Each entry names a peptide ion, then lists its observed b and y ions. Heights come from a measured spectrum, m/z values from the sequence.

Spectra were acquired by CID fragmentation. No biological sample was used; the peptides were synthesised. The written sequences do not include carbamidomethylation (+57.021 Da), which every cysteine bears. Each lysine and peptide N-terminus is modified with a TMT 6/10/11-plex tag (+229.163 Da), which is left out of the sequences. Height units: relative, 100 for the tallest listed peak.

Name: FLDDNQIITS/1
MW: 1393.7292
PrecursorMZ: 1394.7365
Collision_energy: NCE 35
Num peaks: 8
490.323 4 b2
605.350 22 b3
720.377 43 b4
834.419 11 b5
962.478 57 b6
1075.562 92 b7
1188.646 100 b8
1289.694 38 b9

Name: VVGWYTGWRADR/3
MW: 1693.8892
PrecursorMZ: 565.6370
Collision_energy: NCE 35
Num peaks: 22
175.119 17 y1
290.146 1 y2
329.239 11 b1
352.185 1 y5(2+)
361.183 6 y3
380.696 2 y6(2+)
428.307 7 b2
431.220 4 y7(2+)
485.328 13 b3
512.752 4 y8(2+)
605.791 2 y9(2+)
634.302 10 y10(2+)
667.864 9 b9(2+)
671.408 31 b4
683.836 17 y11(2+)
703.363 4 y5
760.385 9 y6
760.896 100 b11(2+)
834.471 11 b5
935.519 3 b6
992.540 4 b7
1366.665 2 y11

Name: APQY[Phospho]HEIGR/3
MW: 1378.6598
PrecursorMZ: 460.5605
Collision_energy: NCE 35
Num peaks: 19
173.116 1 y3(2+)
175.119 13 y1
232.140 13 y2
301.207 14 b1
306.167 27 y5(2+)
345.224 40 y3
398.260 4 b2
427.681 100 y6(2+)
453.707 18 b5(2+)
474.267 50 y4
491.711 2 y7(2+)
518.229 40 b6(2+)
526.319 37 b3
540.237 18 y8(2+)
574.771 16 b7(2+)
603.281 23 b8(2+)
611.326 29 y5
769.348 20 b4
854.356 5 y6

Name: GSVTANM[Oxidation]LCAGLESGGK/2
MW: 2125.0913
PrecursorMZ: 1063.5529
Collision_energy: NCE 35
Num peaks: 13
473.292 33 b3
577.351 100 y4
645.377 33 b5
706.393 33 y5
759.420 33 b6
876.499 67 y7
947.536 67 y8
1019.539 33 b8
1107.567 67 y9
1220.651 33 y10
1250.607 33 b10
1481.729 33 y12
1549.755 33 b13

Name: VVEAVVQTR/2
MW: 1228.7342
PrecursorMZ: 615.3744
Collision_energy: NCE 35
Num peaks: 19
175.119 4 y1
276.167 3 y2
301.685 28 y5(2+)
329.239 61 b1
401.725 1 y7(2+)
404.225 6 y3
428.307 31 b2
451.259 2 y8(2+)
503.294 12 y4
557.350 54 b3
602.362 10 y5
628.387 32 b4
673.399 55 y6
727.455 67 b5
802.442 41 y7
826.524 45 b6
901.510 100 y8
954.582 22 b7
1055.630 11 b8

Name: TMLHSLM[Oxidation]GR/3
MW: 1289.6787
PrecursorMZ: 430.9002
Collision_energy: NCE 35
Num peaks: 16
175.119 3 y1
232.140 6 y2
331.218 3 b1
356.704 88 b4(2+)
358.679 19 y6(2+)
379.176 12 y3
400.220 53 b5(2+)
415.221 9 y7(2+)
456.762 3 b6(2+)
462.258 19 b2
492.260 25 y4
530.280 9 b7(2+)
558.791 3 b8(2+)
575.342 100 b3
579.292 84 y5
716.351 3 y6

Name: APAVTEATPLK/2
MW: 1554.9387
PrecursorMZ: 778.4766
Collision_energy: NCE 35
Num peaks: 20
301.207 34 b1
376.276 25 y1
398.260 2 b2
469.297 15 b3
489.360 3 y2
568.366 26 b4
586.413 100 y3
628.377 7 y10(2+)
669.413 12 b5
687.460 31 y4
758.497 31 y5
798.456 21 b6
869.493 27 b7
887.540 14 y6
970.541 44 b8
988.588 43 y7
1087.656 9 y8
1158.693 3 y9
1180.677 11 b10
1255.746 80 y10

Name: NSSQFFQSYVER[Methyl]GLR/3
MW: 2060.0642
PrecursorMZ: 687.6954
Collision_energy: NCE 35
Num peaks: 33
258.174 32 y4(2+)
288.203 3 y2
322.696 3 y5(2+)
344.213 9 b1
345.224 16 y3
372.230 2 y6(2+)
431.245 8 b2
453.761 5 y7(2+)
497.277 5 y8(2+)
515.341 7 y4
518.277 10 b3
561.307 6 y9(2+)
634.841 11 y10(2+)
644.384 8 y5
646.336 69 b4
708.375 7 y11(2+)
743.452 4 y6
772.404 5 y12(2+)
793.404 78 b5
815.920 18 y13(2+)
858.931 8 b12(2+)
859.436 43 y14(2+)
887.442 30 b13(2+)
906.516 4 y7
940.473 30 b6
943.984 100 b14(2+)
993.548 6 y8
1068.531 9 b7
1121.606 2 y9
1155.563 6 b8
1318.627 4 b9
1417.695 3 b10
1546.738 13 b11

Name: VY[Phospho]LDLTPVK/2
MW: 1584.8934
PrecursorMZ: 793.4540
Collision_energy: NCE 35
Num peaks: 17
329.239 9 b1
376.276 61 y1
393.768 1 y5(2+)
451.281 2 y6(2+)
475.344 6 y2
572.397 100 y3
629.338 7 y8(2+)
673.445 32 y4
685.352 12 b3
786.529 34 y5
800.379 43 b4
901.556 13 y6
913.463 24 b5
1014.640 20 y7
1111.564 5 b7
1210.632 25 b8
1257.669 9 y8